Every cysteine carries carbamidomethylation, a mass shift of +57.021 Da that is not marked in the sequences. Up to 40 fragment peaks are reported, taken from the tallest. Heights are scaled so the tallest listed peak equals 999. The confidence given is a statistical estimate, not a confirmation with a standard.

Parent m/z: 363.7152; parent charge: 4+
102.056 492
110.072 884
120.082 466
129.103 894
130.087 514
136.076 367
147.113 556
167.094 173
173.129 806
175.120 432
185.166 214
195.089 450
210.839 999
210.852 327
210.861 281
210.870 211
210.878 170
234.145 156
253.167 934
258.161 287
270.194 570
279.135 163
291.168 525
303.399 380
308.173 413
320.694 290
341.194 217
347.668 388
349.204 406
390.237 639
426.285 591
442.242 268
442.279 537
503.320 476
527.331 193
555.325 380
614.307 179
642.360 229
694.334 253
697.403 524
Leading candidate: IRVGESLGHIVGSK
Est. probability: 0.99
PTMs: none
Error: +4.2 ppm
Share of listed intensity explained: 61%
Bonds covered: 11 of 13
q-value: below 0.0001
Protein: Phosphatidylserine decarboxylase proenzyme, mitochondrial (Pisd, Q9VCE0)
Position in protein: 434-447
Measured neutral mass: 1450.832 Da
Stretches of unproven order: I1-R2, V3-G4
Interpreted peaks: 253.167 [b2-NH3] | 129.103 [y1-H2O] | 110.072 [immonium H] | 390.237 [y4] | 426.285 [b4] | 270.194 [b2] | 147.113 [y1] | 291.168 [y3] | 697.403 [y7] | 130.087 [y1-NH3] | 102.056 [immonium E] | 503.320 [y5] | 195.089 [internal GH] | 308.173 [internal LGH] | 349.204 [y7^2] | 555.325 [b5] | 320.694 [y6^2] | 442.242 [internal RVGE] | 642.360 [b6] | 527.331 [a5] | 167.094 [internal GH-CO] | 234.145 [y2]

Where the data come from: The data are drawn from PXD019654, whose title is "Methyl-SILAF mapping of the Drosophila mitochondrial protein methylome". Sample source (organism): Drosophila melanogaster. Proteolytic enzyme: trypsin. Spectra were acquired by HCD fragmentation.